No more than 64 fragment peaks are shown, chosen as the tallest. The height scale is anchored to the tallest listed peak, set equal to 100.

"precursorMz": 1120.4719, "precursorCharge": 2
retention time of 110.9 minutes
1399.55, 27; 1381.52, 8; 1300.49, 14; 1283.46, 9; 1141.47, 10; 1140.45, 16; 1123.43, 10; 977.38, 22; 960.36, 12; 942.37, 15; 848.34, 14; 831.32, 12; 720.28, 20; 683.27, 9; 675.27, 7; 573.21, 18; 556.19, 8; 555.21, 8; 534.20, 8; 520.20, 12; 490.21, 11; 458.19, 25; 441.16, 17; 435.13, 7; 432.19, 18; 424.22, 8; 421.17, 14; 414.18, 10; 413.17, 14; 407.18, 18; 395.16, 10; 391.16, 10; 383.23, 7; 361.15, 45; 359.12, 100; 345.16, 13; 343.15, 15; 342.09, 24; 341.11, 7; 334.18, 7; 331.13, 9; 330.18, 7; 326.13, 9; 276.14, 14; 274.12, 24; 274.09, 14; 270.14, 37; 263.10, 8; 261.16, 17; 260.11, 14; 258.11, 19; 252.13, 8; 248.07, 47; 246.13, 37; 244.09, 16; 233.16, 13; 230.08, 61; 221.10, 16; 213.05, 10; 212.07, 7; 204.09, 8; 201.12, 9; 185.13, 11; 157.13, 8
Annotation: 157.13 = internal IA-CO, 185.13 = internal IA, 201.12 = internal LS, 212.07 = b2-H2O, 213.05 = b2-NH3, 221.10 = y2, 230.08 = b2, 233.16 = internal FL-CO, 244.09 = internal NE, 246.13 = internal C[+57.0215]I-CO, 248.07 = internal SC[+57.0215], 258.11 = internal QE, 260.11 = internal C[+57.0215]V, 261.16 = internal FL, 263.10 = internal DF, 274.12 = internal C[+57.0215]I, 276.14 = internal FQ, 331.13 = a3, 334.18 = y3, 341.11 = b3-H2O, 342.09 = b3-NH3, 343.15 = internal LSC[+57.0215]-H2O, 345.16 = internal C[+57.0215]IA, 359.12 = b3, 361.15 = internal LSC[+57.0215], 391.16 = internal DFQ, 407.18 = internal C[+57.0215]VF, 421.17 = internal QEY, 432.19 = internal SC[+57.0215]IA, 441.16 = b4-NH3, 458.19 = b4, 520.20 = internal DFQE, 555.21 = b5-H2O, 556.19 = b5-NH3, 573.21 = b5, 720.28 = b6, 831.32 = b7-NH3, 848.34 = b7, 960.36 = b8-NH3, 977.38 = b8, 1123.43 = b9-NH3, 1140.45 = b9, 1283.46 = b10-NH3, 1300.49 = b10, 1399.55 = b11
Best hit: DNEVDFQEYC[+57.0215]VFLSC[+57.0215]IAM - near certain
PTMs: carbamidomethylation on C10 and carbamidomethylation on C15
Formula: C97H142N22O33S3
Calculated monoisotopic mass: 2238.9272 Da
Explained intensity: 80%
Backbone bonds with an ion: 12 of 17
Measured neutral mass: 2238.929 Da
Peptide ends: one end was not made by the enzyme
Residues whose order the peaks leave open: D1-N2, F12-C15, A17-M18

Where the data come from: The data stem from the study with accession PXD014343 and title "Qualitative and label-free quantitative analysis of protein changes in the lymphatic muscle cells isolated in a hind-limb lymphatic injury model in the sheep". Sample origin: Ovis aries. Recorded for this sample: material: primary lymphatic muscle cells (cultured); medium: DMEM high glucose with 10% fetal bovine serum; pooling: cells pooled from three sheep by leg of origin. The proteins had been digested by trypsin. Run on Q Exactive.